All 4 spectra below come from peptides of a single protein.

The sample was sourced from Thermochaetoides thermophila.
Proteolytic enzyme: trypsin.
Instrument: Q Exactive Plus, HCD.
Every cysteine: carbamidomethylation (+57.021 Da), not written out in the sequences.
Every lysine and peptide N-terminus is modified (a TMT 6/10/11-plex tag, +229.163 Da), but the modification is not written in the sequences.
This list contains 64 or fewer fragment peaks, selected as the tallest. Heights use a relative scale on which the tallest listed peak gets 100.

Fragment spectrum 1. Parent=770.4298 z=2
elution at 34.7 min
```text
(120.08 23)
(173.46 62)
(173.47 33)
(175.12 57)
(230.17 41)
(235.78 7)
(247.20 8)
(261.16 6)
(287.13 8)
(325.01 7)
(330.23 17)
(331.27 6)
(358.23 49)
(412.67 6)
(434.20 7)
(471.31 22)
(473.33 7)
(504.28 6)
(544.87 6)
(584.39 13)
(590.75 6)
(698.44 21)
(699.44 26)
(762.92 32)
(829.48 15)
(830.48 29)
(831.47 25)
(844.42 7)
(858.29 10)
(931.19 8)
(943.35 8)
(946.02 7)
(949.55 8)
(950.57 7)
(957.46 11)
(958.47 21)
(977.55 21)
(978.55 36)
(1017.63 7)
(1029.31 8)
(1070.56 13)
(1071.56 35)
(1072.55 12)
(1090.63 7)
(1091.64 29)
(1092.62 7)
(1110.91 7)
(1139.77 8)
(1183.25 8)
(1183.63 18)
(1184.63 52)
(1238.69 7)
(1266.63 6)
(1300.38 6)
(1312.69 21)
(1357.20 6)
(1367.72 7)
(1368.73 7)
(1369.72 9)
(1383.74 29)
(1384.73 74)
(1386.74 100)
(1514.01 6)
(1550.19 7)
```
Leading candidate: QILNMFLFER (prob. 98%)
Peak annotations: 175.12: y1, 358.23: b1, 230.17: tag ion, 120.08: immonium F, 471.31: b2, 698.44: b4, 330.23: a1, 829.48: b5, 584.39: b3, 287.13: y2-NH3, 434.20: y3-NH3

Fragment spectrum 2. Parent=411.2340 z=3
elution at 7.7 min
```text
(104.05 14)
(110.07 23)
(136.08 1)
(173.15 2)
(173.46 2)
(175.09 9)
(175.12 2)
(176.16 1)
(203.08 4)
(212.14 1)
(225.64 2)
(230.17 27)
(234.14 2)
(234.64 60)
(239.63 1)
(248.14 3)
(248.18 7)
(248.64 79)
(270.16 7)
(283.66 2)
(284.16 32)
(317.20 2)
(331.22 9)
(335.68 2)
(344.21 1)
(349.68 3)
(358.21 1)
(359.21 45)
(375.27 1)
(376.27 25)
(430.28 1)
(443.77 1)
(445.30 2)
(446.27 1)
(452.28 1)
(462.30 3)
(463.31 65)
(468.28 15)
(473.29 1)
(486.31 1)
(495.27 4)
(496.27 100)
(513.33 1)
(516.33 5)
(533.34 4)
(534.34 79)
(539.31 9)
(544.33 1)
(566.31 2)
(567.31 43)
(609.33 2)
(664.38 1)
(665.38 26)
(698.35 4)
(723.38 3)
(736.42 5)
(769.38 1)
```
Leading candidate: EHAMASK (prob. 99%)
Peak annotations: 496.27: b2, 248.64: b2++, 534.34: y3, 463.31: y2, 359.21: b1, 567.31: b3, 284.16: b3++, 230.17: tag ion, 665.38: y4, 376.27: y1, 110.07: immonium H, 468.28: a2, 104.05: immonium M, 539.31: a3, 175.09: int(AM-CO), 331.22: a1, 516.33: y3-H2O, 736.42: y5, 203.08: int(AM), 698.35: b4, 349.68: b4++, 445.30: y2-H2O, 769.38: b5, 239.63: b2-H2O++

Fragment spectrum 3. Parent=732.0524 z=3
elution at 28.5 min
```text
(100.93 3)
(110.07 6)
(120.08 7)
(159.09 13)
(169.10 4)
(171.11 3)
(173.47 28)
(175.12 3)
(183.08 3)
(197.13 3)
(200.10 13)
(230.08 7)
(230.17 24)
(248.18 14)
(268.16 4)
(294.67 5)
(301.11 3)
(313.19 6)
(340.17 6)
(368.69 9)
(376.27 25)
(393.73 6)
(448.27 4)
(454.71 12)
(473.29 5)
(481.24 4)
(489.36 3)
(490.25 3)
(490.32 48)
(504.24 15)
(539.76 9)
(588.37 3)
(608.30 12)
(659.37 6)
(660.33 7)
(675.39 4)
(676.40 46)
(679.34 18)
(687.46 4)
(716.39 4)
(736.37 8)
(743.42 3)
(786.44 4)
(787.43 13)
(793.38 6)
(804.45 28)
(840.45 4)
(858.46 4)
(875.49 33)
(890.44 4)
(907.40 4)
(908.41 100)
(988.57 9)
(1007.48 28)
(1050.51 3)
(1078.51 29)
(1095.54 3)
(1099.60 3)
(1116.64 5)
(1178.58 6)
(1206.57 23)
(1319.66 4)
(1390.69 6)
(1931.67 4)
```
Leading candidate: AFCAGGDVAQLAQWNK (prob. 99%)
Peak annotations: 908.41: b7, 490.32: y2, 676.40: y3, 875.49: y5, 1078.51: b9, 804.45: y4, 1007.48: b8, 376.27: y1, 230.17: tag ion, 1206.57: b10, 679.34: b4, 200.10: int(AQ), 787.43: y4-NH3, 159.09: immonium W, 608.30: b3, 988.57: y6, 736.37: b5, 120.08: immonium F, 230.08: int(GGD), 313.19: int(AQL), 1178.58: a10, 1390.69: b12, 659.37: y3-NH3, 793.38: b6, 473.29: y2-NH3, 1116.64: y7, 858.46: y5-NH3, 448.27: b2, 1319.66: b11, 786.44: y4-H2O, 171.11: int(VA), 301.11: int(AGGD), 1050.51: a9, 1099.60: y7-NH3

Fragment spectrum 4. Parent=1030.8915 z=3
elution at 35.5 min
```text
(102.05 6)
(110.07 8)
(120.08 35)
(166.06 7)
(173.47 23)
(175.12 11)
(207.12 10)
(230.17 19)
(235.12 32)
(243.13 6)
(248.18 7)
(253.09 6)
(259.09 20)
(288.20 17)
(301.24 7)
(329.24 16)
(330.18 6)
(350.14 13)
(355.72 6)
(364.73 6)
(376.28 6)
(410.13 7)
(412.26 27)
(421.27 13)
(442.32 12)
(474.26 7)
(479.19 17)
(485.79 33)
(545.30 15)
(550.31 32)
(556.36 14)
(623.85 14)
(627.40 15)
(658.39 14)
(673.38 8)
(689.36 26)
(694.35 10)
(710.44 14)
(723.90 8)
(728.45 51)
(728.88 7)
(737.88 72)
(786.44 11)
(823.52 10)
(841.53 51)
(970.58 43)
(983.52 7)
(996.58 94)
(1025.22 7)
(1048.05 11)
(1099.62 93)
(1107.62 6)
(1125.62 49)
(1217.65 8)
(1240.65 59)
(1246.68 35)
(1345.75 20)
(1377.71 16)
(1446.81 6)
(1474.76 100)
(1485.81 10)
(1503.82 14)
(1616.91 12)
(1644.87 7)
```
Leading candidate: VINATIEEFVTGLPHDEPIQIAGELR (prob. 99%)
Peak annotations: 1474.76: y13, 996.58: y9, 1099.62: b8, 737.88: y13++, 1240.65: y11, 728.45: b5, 841.53: b6, 1125.62: y10, 970.58: b7, 1246.68: b9, 120.08: immonium F, 235.12: int(PH), 689.36: y12++, 259.09: int(EE), 1345.75: b10, 230.17: tag ion, 288.20: y2, 479.19: int(PHDE), 329.24: b1, 1377.71: y12, 545.30: y5, 627.40: b4, 710.44: b5-H2O, 556.36: b3, 658.39: y6, 1503.82: b12, 350.14: int(PHD), 442.32: b2, 1616.91: b13, 1048.05: b17++, 786.44: y7, 175.12: y1, 207.12: int(PH-CO), 823.52: b6-H2O, 1485.81: b12-H2O, 110.07: immonium H, 983.52: b16++, 728.88: y13-H2O++, 1644.87: y15, 1025.22: precursor-NH3+++, 474.26: y4, 301.24: a1, 253.09: int(HD), 1107.62: y10-H2O, 102.05: immonium E, 243.13: int(IE), 1446.81: b11

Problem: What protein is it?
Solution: 3-hydroxyisobutyryl-CoA hydrolase (CTHT_0061360, G0SFA5, Chaetomium thermophilum).

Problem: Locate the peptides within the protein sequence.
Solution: AFCAGGDVAQLAQWNK (132-147), VINATIEEFVTGLPHDEPIQIAGELR (288-313), EHAMASK (380-386), QILNMFLFER (476-485).

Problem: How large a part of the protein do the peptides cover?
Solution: 59 of 515 residues, which is 11%.